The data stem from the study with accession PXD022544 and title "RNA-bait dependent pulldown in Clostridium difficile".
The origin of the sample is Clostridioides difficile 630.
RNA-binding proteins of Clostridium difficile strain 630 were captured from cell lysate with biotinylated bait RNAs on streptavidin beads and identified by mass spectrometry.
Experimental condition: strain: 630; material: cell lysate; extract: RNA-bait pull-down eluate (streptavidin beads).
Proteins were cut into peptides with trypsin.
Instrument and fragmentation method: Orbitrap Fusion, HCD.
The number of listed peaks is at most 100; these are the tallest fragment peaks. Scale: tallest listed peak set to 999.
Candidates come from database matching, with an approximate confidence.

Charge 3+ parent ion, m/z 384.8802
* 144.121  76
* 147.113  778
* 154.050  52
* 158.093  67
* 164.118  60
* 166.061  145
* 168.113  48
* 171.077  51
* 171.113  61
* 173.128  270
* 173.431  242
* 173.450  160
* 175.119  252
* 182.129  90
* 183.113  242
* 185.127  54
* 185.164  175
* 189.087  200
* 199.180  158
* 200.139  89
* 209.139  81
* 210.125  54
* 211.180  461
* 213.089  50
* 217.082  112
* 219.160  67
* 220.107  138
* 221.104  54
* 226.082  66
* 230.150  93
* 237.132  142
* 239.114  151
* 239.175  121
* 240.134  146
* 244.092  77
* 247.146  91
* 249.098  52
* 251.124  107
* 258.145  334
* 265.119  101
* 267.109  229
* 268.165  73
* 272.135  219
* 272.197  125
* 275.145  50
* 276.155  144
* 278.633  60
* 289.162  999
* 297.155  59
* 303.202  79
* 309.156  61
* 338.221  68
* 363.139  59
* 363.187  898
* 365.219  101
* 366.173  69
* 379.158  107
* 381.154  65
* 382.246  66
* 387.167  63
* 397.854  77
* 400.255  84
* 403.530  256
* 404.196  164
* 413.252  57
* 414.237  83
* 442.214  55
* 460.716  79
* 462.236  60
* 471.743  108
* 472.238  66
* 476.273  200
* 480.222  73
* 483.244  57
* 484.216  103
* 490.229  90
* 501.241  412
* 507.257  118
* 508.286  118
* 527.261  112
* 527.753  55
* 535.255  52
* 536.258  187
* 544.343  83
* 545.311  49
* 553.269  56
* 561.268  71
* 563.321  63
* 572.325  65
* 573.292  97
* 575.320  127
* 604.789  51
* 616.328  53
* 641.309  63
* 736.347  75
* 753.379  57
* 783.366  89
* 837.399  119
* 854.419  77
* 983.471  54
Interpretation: GIKTYNISEK, secure, 99%
Modified residues: none; Molecular formula: C51H85N13O17; Monoisotopic mass: 1151.6186 Da; Precursor mass error: +0.1 ppm; Intensity explained: 25%; Backbone bonds with an ion: 8 of 9; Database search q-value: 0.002; Protein match: DNA gyrase subunit A (gyrA, Q18C90); Protein positions: 734-743; Organism: Clostridioides difficile; Precursor neutral mass: 1151.619 Da; Order taken from the database: G1-I2
Labelled peaks:
mz,ion
147.113,y1
171.113,b2
258.145,y2-18
276.155,y2
363.187,y3
379.158,TYN internal
382.246,b4-18
400.255,b4
476.273,y4
507.257,KTYN internal
545.311,b5-18
563.321,b5
573.292,y5-17
736.347,y6-17
753.379,y6
837.399,y7-17
854.419,y7